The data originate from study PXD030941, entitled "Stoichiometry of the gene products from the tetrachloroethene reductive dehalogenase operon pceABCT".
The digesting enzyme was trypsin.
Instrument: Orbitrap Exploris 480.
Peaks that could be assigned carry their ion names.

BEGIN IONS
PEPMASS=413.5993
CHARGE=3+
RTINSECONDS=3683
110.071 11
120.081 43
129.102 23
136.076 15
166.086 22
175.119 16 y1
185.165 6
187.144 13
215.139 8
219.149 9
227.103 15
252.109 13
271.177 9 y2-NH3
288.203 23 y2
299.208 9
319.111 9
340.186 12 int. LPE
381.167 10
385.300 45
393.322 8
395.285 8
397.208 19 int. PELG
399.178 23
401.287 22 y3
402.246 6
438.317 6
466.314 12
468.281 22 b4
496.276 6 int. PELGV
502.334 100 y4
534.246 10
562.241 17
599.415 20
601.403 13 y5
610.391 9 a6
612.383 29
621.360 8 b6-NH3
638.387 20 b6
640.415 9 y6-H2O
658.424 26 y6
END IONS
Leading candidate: KLPELGVTILR (99%)
Modifications: none
Theoretical neutral mass: 1237.7758 Da
Matched intensity: 45%
Bond coverage: 7 of 10
Neutral mass: 1237.776 Da
Cleavage: one end was not made by the enzyme
Stretches of unproven order: K1-E4